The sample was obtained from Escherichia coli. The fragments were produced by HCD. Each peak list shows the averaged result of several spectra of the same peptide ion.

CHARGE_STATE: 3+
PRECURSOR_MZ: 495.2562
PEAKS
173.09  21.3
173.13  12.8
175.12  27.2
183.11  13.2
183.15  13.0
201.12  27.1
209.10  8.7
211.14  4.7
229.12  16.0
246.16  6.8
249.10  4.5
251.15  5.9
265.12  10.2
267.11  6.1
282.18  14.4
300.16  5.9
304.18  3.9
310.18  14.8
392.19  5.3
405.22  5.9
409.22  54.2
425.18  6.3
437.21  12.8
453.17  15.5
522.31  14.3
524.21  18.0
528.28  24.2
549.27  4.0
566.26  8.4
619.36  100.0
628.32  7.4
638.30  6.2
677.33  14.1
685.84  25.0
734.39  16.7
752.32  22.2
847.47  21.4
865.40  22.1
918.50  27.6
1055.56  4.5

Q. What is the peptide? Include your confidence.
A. IDAEHALDPIYAR
Estimated probability: 0.99
Other contenders: none

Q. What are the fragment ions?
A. 619.36 (y5); 409.22 (y3); 918.50 (y8); 175.12 (y1); 201.12 (a2); 685.84 (y12++); 528.28 (y9++); 865.40 (b8); 847.47 (y7); 734.39 (y6); 229.12 (b2); 453.17 (internal-DAEH); 310.18 (y5++); 522.31 (y4); 677.33 (y12-NH3++); 183.15 (internal-PI-CO); 437.21 (internal-HALD); 209.10 (internal-HA); 566.26 (b5); 628.32 (y11++); 246.16 (y2); 267.11 (internal-EH); 300.16 (b3); 392.19 (y3-NH3); 211.14 (internal-PI); 249.10 (internal-EH-H2O); 1055.56 (y9)

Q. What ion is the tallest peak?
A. It is y5 at m/z 619.36: the last 5 residues (PIYAR), charge 1+.

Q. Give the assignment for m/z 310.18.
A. m/z 310.18 is labelled y5++, which refers to the last 5 residues (PIYAR), charge 2+.

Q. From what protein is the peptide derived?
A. Protein RecA (recA, P0A7G6), residues 94 to 106.

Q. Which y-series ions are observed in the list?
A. y1, y2, y3, y4, y5, y6, y7, y8, y9, y11 and y12.